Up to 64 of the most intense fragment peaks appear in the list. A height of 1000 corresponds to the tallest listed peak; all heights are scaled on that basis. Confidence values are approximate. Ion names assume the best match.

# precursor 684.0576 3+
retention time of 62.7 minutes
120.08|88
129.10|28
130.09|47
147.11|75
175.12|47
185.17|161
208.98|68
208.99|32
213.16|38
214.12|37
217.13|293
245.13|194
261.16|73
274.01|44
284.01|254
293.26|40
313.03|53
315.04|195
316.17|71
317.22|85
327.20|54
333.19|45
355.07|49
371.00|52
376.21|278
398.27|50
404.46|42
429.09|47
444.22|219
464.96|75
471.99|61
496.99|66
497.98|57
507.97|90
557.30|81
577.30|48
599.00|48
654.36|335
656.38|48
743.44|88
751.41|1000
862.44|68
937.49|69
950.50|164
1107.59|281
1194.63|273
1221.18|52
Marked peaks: 120.08: immonium F; 175.12: y(1); 185.17: a(2); 213.16: b(2); 214.12: int. VN; 217.13: int. PF-28; 245.13: int. PF; 261.16: int. FL; 316.17: int. PFA; 327.20: b(3); 376.21: y(7)(2+); 444.22: y(4); 557.30: y(5); 577.30: int. PPLGPD; 654.36: y(6); 743.44: b(7); 751.41: y(7); 862.44: y(8)-17; 950.50: y(9); 1194.63: y(11)
Potential peptides: {"LVNVFLGIPFAQPPLGPDR": "99%"}
Modified residues: none | Molecular formula: C98H152N24O24 | Precursor error: +4.8 ppm | Protein match: Carboxylesterase 3 (CES3, Q6UWW8) | Position in protein: 56-74 | Precursor neutral mass: 2049.151 Da

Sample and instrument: The sample derives from Homo sapiens. Proteins were digested with trypsin. Fragmentation used: HCD.